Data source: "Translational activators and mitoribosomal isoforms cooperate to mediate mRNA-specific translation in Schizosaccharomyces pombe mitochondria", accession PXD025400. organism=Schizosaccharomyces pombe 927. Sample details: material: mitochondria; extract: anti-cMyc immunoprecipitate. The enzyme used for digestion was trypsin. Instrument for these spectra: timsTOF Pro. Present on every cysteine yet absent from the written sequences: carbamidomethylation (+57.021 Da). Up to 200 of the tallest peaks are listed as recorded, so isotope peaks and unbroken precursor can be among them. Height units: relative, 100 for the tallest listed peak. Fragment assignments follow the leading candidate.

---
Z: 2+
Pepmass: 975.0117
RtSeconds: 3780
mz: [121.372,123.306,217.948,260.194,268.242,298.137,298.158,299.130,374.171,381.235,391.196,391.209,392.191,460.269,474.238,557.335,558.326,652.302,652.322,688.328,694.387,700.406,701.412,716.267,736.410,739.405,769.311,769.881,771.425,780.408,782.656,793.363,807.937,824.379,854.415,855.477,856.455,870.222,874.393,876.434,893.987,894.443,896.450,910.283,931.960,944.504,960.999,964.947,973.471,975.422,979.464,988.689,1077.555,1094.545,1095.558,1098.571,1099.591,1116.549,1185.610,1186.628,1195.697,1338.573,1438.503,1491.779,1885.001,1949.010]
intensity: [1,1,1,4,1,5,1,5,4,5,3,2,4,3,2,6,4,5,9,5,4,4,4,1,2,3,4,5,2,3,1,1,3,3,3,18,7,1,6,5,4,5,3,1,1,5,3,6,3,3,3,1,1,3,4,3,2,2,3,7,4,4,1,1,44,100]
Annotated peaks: y5 = 557.335, b12-NH3++ = 688.328, b3-NH3 = 374.171, y2 = 260.194, y4 = 460.269, b9 = 1094.545, y10 = 1098.571, b3 = 391.196, y11 = 1185.610
ID: YLNM[Oxidation]LLSKDPNSPEALK
Confidence: 90%
Runners-up: none in contention
PTMs: oxidation on M4
Explained intensity: 9%
Cleavages seen: 7 of 16
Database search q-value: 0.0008
Source protein: Mitochondrial fission 1 protein (fis1, Q9USZ8)
Protein positions: 100-116
Observed mass: 1948.009 Da